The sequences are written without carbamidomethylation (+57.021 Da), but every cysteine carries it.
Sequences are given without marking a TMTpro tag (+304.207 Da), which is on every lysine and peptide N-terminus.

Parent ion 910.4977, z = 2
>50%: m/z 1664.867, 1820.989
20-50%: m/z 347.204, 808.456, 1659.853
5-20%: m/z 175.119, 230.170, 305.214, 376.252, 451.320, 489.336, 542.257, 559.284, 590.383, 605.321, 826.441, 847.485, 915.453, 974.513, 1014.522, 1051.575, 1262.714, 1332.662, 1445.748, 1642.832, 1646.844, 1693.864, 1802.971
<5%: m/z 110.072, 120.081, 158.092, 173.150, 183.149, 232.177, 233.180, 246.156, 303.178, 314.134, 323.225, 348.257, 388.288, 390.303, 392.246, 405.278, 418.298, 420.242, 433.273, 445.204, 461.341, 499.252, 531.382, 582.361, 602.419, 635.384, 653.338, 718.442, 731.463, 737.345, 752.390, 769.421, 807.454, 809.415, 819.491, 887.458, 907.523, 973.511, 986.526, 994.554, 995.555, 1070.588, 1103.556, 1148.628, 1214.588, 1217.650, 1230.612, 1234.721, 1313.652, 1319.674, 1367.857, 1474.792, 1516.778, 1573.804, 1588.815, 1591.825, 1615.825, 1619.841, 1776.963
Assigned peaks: y1 (175.119), y2 (246.156), y3 (347.204), y5 (559.284), y7 (769.421), y8 (826.441), y9 (973.511), y11 (1230.612), b1 (376.252), b2 (489.336), b3 (590.383), b4 (718.442), b5 (847.485), b6 (994.554), b7 (1051.575), b8 (1148.628), y1-NH3 (158.092), y4-NH3 (445.204), y5-NH3 (542.257), y7-NH3 (752.390), y8-NH3 (809.415), y12-H2O (1313.652), a1 (348.257), a2 (461.341), a5 (819.491), internal-PDT (314.134), imm. F (120.081), tag ion (305.214)
Best candidate: ALTQEFGPIPDTAR 99%
Mods: only the fixed ones
Formula: C75[13C]7H131N19[15N]2O25
Monoisotopic mass: 1818.9801 Da
Explained intensity: 28%
Cleavages seen: 12 of 13
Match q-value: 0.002
Protein: Aconitate hydratase, mitochondrial (ACO2, A0A9F2KV47)
Protein positions: 637-650
Measured neutral mass: 1818.981 Da

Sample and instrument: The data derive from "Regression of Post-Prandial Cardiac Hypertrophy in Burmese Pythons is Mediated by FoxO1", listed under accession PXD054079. Organism(s): Python bivittatus. Conditions of this sample: material: heart ventricle tissue; mixed: pooled feeding timepoints (TMT multiplex). Peptides were generated by digestion with trypsin. Tandem mass spectra were obtained on Q Exactive HF-X. Peaks come from MaxQuant's processed lists, in which most multiply charged fragments are given as 1+.